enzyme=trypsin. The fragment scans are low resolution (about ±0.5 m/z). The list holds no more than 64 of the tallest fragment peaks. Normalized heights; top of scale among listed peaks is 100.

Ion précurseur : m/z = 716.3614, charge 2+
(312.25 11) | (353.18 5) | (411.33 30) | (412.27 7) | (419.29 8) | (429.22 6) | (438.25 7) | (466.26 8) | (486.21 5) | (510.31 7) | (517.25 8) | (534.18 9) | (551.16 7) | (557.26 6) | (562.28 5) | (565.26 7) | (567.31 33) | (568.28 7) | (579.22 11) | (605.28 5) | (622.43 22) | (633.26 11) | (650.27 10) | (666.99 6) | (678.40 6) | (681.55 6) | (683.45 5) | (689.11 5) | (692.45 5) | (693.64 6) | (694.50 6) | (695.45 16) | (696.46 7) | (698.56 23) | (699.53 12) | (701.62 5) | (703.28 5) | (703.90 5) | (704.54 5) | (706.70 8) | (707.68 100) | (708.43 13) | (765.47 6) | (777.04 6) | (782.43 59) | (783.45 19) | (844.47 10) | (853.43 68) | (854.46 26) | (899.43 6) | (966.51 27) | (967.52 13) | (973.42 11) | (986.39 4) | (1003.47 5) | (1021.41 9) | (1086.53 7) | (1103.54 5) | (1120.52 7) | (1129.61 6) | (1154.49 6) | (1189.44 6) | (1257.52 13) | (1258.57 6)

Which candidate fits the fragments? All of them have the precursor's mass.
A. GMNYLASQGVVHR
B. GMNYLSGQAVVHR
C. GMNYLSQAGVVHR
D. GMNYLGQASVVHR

A - GMNYLASQGVVHR.

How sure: 0.99
Fragment ions: {"312.25": "y2", "411.33": "y3", "412.27": "y3 isotope", "438.25": "a4", "466.26": "b4", "510.31": "y4", "551.16": "a5", "562.28": "b5-NH3", "565.26": "y10++", "567.31": "y5", "568.28": "y5 isotope", "579.22": "b5", "622.43": "y11++", "633.26": "b6-NH3", "650.27": "b6", "678.40": "y6-NH3", "695.45": "y6", "696.46": "y6 isotope", "707.68": "parent-H2O++", "765.47": "y7-NH3", "782.43": "y7", "783.45": "y7 isotope", "853.43": "y8", "854.46": "y8 isotope", "966.51": "y9", "967.52": "y9 isotope", "1003.47": "b10-H2O", "1021.41": "b10", "1103.54": "b11-NH3", "1120.52": "b11", "1129.61": "y10", "1257.52": "b12", "1258.57": "b12 isotope"}